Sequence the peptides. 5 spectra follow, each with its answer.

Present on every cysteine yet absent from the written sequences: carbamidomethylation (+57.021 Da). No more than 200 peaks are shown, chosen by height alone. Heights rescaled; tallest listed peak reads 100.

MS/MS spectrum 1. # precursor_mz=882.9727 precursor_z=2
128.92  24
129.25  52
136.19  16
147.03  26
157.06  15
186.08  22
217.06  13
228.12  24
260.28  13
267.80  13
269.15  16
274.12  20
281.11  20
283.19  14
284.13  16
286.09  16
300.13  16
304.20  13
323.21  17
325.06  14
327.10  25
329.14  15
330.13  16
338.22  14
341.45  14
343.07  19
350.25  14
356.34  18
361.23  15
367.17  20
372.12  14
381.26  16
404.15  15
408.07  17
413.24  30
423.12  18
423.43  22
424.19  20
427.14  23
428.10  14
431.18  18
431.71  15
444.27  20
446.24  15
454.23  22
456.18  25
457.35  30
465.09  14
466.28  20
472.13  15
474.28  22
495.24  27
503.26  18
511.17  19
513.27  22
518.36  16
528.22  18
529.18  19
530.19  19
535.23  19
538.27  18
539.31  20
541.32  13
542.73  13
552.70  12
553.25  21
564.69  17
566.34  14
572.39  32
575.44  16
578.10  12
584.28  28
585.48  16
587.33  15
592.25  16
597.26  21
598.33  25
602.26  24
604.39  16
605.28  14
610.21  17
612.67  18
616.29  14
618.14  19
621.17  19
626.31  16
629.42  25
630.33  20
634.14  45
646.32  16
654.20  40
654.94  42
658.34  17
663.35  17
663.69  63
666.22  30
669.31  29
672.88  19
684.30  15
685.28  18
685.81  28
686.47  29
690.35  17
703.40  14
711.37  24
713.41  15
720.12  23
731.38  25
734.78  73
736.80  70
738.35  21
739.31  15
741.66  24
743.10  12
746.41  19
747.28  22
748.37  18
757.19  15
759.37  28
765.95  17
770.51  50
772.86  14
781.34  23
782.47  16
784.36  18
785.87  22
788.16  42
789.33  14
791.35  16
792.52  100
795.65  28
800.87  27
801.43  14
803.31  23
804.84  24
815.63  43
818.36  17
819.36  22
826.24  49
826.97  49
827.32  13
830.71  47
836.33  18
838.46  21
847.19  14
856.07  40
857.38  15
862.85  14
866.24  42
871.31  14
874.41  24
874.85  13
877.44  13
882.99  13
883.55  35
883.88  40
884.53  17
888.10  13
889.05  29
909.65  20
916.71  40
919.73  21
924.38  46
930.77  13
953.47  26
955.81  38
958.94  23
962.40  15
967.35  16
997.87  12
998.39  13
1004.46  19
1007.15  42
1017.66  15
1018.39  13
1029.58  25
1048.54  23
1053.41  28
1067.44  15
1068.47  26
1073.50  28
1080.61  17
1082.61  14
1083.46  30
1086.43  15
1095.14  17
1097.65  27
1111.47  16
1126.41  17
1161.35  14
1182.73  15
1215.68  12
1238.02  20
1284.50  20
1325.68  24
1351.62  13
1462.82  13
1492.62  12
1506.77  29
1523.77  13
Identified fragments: 147.03 [y(1)], 260.28 [y(2)], 423.43 [y(3)], 838.46 [y(7)], 967.35 [y(8)], 1068.47 [y(9)], 1523.77 [y(13)], 356.34 [b(3)], 584.28 [b(5)], 129.25 [y(1)-H2O], 338.22 [b(3)-H2O], 566.34 [b(5)-H2O], 1325.68 [b(12)-NH3], 136.19 [Imm-Y]
Best hit: KLNIDLTEAQSEYLK
Est. probability: 90%
Observed mass: 1763.931 Da

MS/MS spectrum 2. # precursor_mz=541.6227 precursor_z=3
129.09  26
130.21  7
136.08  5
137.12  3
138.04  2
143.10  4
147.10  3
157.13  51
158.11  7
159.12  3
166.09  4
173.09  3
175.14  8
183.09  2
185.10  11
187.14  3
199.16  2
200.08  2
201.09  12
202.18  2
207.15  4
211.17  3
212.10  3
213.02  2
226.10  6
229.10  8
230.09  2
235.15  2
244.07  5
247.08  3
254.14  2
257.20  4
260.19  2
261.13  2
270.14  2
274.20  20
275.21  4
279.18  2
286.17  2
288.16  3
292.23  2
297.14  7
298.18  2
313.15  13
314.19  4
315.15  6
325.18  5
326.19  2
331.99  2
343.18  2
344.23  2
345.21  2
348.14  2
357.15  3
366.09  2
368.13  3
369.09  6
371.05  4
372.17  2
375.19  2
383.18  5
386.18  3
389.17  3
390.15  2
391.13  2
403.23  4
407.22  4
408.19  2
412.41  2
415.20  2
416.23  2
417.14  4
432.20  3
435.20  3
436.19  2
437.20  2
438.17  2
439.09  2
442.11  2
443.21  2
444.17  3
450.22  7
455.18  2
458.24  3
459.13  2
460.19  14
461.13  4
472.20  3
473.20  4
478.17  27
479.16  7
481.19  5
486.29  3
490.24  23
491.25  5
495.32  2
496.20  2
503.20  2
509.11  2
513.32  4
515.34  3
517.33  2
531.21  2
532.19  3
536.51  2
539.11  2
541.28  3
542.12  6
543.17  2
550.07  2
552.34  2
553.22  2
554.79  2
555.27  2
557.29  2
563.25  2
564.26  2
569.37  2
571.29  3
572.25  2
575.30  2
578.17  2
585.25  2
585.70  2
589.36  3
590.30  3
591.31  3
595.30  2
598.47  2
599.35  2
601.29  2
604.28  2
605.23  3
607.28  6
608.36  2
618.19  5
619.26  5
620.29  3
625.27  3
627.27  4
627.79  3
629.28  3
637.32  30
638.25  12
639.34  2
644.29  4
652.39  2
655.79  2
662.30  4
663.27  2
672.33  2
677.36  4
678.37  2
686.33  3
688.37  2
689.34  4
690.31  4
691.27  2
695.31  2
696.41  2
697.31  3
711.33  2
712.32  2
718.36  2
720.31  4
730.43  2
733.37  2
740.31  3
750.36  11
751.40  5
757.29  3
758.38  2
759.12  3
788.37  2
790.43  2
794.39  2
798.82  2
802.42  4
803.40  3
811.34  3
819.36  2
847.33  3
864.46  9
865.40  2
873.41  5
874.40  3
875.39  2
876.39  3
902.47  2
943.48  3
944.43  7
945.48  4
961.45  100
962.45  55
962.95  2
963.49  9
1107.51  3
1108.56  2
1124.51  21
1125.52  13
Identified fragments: 175.14 [y(1)], 274.20 [y(2)], 403.23 [y(3)], 490.24 [y(4)], 637.32 [y(5)], 750.36 [y(6)], 864.46 [y(7)], 961.45 [y(8)], 1124.51 [y(9)], 185.10 [b(2)], 662.30 [b(6)], 873.41 [b(8)], 157.13 [a(2) or y(1)-H2O], 136.08 [Imm-Y], 491.25 [y(4) iso1], 638.25 [y(5) iso1], 663.27 [b(6) iso1], 751.40 [y(6) iso1], 865.40 [y(7) iso1], 874.40 [b(8) iso1], 962.45 [y(8) iso1], 1125.52 [y(9) iso1]
Best hit: AIADKYPNLFSEVR
Est. probability: 99%
Observed mass: 1621.846 Da

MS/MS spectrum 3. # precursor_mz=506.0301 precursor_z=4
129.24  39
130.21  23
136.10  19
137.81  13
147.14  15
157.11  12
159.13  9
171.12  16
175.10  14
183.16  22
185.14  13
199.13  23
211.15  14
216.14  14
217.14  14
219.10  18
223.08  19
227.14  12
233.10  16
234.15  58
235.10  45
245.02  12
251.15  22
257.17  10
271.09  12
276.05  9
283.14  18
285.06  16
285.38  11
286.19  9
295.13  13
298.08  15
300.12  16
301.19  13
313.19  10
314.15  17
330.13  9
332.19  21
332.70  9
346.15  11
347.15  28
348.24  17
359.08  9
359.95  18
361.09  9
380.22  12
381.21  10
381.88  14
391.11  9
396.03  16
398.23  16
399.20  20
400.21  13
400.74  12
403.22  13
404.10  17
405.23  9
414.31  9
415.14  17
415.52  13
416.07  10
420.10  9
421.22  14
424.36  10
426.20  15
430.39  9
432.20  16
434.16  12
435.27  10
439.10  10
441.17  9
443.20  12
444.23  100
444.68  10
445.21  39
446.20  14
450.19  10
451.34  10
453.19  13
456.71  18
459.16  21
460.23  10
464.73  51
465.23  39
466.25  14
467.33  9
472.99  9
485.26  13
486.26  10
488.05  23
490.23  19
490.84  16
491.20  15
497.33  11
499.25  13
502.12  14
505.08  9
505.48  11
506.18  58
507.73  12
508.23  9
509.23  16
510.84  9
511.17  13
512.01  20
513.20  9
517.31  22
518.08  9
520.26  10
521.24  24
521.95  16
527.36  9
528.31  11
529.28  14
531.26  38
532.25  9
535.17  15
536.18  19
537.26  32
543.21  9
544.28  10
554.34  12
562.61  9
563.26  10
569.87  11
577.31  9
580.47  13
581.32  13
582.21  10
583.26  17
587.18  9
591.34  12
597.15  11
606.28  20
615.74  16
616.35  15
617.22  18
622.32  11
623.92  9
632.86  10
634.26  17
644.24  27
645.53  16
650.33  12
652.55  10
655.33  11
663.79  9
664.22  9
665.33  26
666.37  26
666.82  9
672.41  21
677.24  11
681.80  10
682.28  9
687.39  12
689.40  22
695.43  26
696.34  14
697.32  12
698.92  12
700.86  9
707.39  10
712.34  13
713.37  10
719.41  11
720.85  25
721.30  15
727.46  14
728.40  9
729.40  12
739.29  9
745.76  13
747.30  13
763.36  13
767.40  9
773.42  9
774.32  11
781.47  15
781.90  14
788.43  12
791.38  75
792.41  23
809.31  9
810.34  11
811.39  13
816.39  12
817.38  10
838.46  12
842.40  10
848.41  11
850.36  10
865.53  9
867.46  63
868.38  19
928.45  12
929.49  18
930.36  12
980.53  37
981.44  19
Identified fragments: 147.14 [y(1)], 234.15 [y(2)], 444.23 [y(4)], 581.32 [y(5)], 695.43 [y(6)], 810.34 [y(7)], 867.46 [y(8)], 980.53 [y(9)], 531.26 [b(5)], 791.38 [b(7)], 928.45 [b(8)], 464.73 [b(8)++], 347.15 [b(3) or y(3)], 532.25 [b(5) iso1], 696.34 [y(6) iso1], 868.38 [y(8) iso1], 981.44 [y(9) iso1]
Best hit: KAM[+15.9949]LAIFHILGDNHPISK
Est. probability: 99%
Observed mass: 2020.091 Da

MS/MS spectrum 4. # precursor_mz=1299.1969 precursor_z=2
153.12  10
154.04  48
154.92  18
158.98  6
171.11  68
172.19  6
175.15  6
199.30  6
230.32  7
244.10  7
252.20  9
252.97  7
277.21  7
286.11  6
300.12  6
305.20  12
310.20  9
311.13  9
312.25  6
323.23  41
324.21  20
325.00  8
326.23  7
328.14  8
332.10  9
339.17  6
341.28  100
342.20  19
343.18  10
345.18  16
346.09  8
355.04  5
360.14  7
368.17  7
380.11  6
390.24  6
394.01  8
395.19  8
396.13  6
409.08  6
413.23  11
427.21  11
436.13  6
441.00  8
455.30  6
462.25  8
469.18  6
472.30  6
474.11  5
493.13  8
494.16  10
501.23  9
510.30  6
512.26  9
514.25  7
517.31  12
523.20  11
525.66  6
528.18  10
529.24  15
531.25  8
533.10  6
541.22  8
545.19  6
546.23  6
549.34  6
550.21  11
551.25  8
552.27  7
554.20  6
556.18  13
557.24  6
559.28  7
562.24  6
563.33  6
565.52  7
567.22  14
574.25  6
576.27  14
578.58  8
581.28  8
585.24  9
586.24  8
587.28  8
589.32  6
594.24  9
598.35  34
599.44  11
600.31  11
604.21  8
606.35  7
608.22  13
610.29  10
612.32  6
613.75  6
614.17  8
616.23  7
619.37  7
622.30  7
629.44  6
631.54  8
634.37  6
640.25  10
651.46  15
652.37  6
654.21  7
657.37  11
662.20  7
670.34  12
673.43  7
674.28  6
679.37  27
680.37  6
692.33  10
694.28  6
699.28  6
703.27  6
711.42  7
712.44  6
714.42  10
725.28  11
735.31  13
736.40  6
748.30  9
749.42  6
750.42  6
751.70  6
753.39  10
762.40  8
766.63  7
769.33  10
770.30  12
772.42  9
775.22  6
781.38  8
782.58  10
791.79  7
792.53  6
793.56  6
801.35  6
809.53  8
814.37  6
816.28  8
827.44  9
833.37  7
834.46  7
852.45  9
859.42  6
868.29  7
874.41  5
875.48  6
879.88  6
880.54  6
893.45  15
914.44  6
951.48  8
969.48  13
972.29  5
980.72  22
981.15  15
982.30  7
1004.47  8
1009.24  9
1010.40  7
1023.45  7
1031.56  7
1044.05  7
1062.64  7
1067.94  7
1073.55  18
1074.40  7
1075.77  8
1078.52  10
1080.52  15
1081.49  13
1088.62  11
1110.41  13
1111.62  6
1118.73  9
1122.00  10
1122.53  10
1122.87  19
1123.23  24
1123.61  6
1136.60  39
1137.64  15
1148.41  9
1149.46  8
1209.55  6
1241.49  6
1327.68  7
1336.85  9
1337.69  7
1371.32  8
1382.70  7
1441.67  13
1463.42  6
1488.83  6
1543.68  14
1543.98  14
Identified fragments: 244.10 [y(2)], 345.18 [y(3)], 529.24 [y(5)], 600.31 [y(6)], 657.37 [y(7)], 714.42 [y(8)], 827.44 [y(9)], 1136.60 [y(12)], 1336.85 [y(14)], 1148.41 [b(10)], 328.14 [y(3)-NH3], 512.26 [y(5)-NH3], 640.25 [y(7)-NH3], 1488.83 [y(16)-H2O], 556.18 [b(5)-NH3], 703.27 [b(6)-NH3], 816.28 [b(7)-H2O], 545.19 [a(5)], 692.33 [a(6)], 557.24 [b(5)-NH3 iso1], 1137.64 [y(12) iso1], 1149.46 [b(10) iso1], 1337.69 [y(14) iso1]
Best hit: DNLETFNQEGITVPVILGGAALTPK
Est. probability: 90%
Observed mass: 2596.379 Da

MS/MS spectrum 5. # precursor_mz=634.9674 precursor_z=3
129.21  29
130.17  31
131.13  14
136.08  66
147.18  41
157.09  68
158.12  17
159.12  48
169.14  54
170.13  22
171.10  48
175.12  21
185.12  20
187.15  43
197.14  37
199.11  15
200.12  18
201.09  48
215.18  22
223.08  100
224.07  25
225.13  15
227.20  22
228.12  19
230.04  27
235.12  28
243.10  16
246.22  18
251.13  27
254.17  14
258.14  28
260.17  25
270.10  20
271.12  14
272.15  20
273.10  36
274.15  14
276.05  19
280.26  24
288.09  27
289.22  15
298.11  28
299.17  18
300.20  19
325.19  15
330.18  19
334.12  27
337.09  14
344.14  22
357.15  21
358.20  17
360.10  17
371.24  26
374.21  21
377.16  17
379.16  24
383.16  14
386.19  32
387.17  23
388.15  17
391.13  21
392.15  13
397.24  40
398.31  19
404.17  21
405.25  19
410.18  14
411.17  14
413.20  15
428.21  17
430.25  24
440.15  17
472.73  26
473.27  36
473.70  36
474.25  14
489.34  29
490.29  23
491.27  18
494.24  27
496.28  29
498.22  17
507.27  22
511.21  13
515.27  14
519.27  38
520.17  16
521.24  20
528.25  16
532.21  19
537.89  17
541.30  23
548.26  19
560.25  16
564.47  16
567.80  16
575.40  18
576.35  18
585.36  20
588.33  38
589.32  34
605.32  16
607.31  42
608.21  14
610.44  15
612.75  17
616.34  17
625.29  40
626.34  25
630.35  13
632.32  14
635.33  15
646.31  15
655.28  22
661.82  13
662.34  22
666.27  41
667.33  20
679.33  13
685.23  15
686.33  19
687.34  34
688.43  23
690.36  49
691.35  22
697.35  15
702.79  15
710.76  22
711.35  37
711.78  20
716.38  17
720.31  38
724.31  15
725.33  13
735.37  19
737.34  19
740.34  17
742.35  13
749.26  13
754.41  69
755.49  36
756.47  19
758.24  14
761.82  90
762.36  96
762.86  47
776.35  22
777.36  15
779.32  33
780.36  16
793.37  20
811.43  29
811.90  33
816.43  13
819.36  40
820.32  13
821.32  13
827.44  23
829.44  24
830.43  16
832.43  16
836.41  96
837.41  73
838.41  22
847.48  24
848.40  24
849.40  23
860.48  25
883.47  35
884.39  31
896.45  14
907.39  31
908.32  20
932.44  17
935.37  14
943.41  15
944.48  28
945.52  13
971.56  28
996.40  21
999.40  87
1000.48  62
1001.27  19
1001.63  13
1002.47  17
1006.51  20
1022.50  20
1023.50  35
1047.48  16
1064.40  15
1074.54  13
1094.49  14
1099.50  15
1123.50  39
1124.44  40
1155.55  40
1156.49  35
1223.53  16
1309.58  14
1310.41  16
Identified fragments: 147.18 [y(1)], 246.22 [y(2)], 646.31 [y(5)], 793.37 [y(6)], 907.39 [y(7)], 1022.50 [y(8)], 1123.50 [y(9)], 1309.58 [y(10)], 655.28 [y(10)++], 720.31 [y(11)++], 251.13 [b(2)], 996.40 [b(8)], 829.44 [b(13)++], 223.08 [a(2)], 776.35 [y(12)++ or y(6)-NH3], 136.08 [Imm-Y], 159.12 [Imm-W], 908.32 [y(7) iso1]
Best hit: SYTLEWTDNFRDEVK
Est. probability: 99%
Observed mass: 1901.880 Da

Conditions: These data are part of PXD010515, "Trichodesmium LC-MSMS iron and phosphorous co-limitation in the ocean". Taxonomy: Trichodesmium erythraeum IMS101. Conditions of this sample: strain: IMS101. The enzyme used for digestion was trypsin. Spectra were acquired on Orbitrap Fusion. MS2 resolution: low (0.5 m/z tolerance).